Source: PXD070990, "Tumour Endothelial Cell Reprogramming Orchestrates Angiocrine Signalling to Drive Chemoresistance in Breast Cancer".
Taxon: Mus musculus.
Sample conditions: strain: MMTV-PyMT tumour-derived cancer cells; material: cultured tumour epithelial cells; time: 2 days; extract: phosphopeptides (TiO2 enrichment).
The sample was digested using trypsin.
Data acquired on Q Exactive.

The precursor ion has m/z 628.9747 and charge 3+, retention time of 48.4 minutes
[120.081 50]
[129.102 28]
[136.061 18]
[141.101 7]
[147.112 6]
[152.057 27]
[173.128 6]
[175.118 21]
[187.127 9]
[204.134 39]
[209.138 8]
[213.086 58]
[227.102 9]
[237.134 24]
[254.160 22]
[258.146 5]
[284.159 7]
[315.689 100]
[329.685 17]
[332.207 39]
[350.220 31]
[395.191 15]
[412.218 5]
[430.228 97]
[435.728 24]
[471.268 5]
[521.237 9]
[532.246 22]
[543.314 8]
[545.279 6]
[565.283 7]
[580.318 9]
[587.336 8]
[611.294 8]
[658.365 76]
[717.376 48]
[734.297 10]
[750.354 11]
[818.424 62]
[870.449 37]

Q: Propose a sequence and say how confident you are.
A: HVLPAS[+79.9663]APDVTSSLPEGK
Probability: 99%
Also possible: none found

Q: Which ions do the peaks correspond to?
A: 147.112 [y_1] | 204.134 [y_2] | 430.228 [y_4] | 543.314 [y_5] | 717.376 [y_7] | 818.424 [y_8] | 237.134 [b_2] | 350.220 [b_3] | 129.102 [y_1-H2O] | 412.218 [y_4-H2O] | 332.207 [b_3-H2O] | 658.365 [b_7-H3PO4] | 329.685 [b_7-H3PO4++] | 870.449 [b_9-H3PO4] | 435.728 [b_9-H3PO4++] | 209.138 [a_2] | 213.086 [internal PD] | 227.102 [internal PE]

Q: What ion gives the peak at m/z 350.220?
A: The signal at m/z 350.220 is annotated b_3: the first 3 residues (HVL), charge 1+.

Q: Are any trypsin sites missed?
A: Zero.

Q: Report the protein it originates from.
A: Myosin phosphatase Rho-interacting protein (Mprip, P97434), residues 480 to 497 (shared; other genes: 2).